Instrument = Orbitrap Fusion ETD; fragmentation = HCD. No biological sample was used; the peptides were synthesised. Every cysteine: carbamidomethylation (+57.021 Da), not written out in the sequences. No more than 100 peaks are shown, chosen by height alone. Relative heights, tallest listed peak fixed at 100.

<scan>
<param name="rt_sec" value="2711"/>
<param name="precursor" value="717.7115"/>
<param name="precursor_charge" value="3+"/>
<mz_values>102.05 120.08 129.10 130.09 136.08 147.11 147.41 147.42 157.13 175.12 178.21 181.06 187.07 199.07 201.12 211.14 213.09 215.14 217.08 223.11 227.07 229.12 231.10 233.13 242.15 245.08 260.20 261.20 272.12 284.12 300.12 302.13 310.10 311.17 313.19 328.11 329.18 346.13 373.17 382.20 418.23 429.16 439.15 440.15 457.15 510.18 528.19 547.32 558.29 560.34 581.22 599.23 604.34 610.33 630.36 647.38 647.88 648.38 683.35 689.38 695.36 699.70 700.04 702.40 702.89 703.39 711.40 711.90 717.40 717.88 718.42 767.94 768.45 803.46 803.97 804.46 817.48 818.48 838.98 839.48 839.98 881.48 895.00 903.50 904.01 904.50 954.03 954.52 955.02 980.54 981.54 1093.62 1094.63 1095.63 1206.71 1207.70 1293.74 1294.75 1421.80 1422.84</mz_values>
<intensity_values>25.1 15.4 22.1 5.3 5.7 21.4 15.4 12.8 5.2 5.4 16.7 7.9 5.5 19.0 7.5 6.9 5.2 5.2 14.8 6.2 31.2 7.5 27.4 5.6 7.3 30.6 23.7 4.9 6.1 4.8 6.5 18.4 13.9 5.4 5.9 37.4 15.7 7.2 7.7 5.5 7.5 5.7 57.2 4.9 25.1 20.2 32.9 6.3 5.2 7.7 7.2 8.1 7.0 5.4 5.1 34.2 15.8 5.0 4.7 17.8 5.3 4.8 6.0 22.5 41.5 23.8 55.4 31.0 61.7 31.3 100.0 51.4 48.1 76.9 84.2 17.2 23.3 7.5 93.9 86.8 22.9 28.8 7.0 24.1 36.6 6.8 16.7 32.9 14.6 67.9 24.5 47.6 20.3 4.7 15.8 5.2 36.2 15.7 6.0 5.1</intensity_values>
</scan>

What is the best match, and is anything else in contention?
EDTEAAIQSILYKENSVIK
Confidence: 99%
Runners-up: none

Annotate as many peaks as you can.
102.05 = a1; 129.10 = y1-H2O; 130.09 = y1-NH3; 136.08 = imm(Y); 147.11 = y1; 201.12 = int(SI); 213.09 = int(TE-H2O); 215.14 = y4-NH3^2+; 217.08 = a2; 227.07 = b2-H2O; 231.10 = int(TE); 242.15 = int(IQ); 245.08 = b2; 260.20 = y2; 261.20 = y2 13C; 272.12 = int(EAA); 284.12 = int(TEA-H2O); 302.13 = int(TEA); 311.17 = int(IQS-H2O); 313.19 = int(AIQ); 328.11 = b3-H2O; 329.18 = int(IQS); 346.13 = b3; 373.17 = int(TEAA); 457.15 = b4-H2O; 528.19 = b5-H2O; 547.32 = y9^2+; 560.34 = y5; 599.23 = b6-H2O; 647.38 = y11^2+; 647.88 = y11^2+ 13C; 648.38 = y11^2+ 13C2; 689.38 = y6; 702.40 = y12-H2O^2+; 702.89 = y12-NH3^2+; 703.39 = y12-NH3^2+ 13C; 711.40 = y12^2+; 711.90 = y12^2+ 13C; 767.94 = y13^2+; 768.45 = y13^2+ 13C; 803.46 = y14^2+; 803.97 = y14^2+ 13C; 804.46 = y14^2+ 13C2; 817.48 = y7; 818.48 = y7 13C; 838.98 = y15^2+; 839.48 = y15^2+ 13C; 839.98 = y15^2+ 13C2; 903.50 = y16^2+; 904.01 = y16^2+ 13C; 904.50 = y16^2+ 13C2; 954.03 = y17^2+; 954.52 = y17^2+ 13C; 955.02 = y17^2+ 13C2; 980.54 = y8; 981.54 = y8 13C; 1093.62 = y9; 1094.63 = y9 13C; 1095.63 = y9 13C2; 1206.71 = y10; 1207.70 = y10 13C; 1293.74 = y11; 1294.75 = y11 13C; 1421.80 = y12

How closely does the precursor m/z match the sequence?
The expected m/z is 717.7108, making the error +0.9 ppm.

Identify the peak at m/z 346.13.
The ion observed at m/z 346.13 is b3. It represents the first 3 residues (EDT), charge 1+.

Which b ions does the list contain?
b2 and b3.

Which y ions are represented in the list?
y1, y2, y5, y6, y7, y8, y9, y10, y11, y12, y13, y14, y15, y16 and y17.